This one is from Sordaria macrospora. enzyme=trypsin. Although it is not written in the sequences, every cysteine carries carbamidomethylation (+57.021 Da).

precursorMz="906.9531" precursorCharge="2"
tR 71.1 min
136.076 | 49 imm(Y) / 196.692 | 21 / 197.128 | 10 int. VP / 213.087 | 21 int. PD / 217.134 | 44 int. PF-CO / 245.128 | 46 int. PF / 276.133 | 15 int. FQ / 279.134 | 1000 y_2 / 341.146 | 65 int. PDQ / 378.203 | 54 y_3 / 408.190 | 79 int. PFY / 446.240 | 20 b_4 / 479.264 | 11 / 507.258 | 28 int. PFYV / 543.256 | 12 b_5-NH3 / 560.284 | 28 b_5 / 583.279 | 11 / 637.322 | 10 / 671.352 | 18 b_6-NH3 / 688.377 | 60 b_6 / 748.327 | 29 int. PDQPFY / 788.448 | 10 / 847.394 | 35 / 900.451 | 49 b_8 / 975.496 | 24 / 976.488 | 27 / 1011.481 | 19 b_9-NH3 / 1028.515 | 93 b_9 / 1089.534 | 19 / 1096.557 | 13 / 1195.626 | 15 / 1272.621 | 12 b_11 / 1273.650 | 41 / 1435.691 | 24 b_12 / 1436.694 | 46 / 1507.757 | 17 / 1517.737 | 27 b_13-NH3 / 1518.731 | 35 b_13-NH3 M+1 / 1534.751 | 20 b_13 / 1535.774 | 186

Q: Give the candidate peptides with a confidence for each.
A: LGFQNKPDQPFYVPY
Certainty: 0.99
Could also be: none

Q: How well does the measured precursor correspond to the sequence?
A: m/z calculated: 906.9514. Resulting error: +1.9 ppm.

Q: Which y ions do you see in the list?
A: y2 and y3.